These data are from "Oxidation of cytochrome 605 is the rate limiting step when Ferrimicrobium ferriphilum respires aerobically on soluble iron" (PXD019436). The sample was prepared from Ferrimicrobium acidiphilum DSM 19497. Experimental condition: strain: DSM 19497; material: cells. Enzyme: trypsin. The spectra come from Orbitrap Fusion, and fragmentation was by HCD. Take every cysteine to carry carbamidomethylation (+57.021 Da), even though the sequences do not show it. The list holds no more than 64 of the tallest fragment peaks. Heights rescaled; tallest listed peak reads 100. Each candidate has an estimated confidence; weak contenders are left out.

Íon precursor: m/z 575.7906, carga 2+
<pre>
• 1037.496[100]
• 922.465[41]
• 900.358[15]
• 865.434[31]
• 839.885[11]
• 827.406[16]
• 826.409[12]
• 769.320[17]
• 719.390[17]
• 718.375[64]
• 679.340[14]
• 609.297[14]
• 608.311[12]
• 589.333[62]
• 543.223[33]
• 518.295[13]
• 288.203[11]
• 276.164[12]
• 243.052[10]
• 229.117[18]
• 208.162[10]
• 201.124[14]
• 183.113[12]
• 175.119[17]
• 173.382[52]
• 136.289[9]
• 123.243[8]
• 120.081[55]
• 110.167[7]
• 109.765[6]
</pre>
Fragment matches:
175.119 → y1
276.164 → y2
518.295 → y4
589.333 → y5
718.375 → y6
865.434 → y7
922.465 → y8
1037.496 → y9
229.117 → b2
201.124 → a2
120.081 → F immonium
Match: LN[+0.9840]GFEAQ[+0.9840]ITR
Probability: 99%
Modified residues: deamidation on N2 and deamidation on Q7
Monoisotopic mass: 1149.5666 Da
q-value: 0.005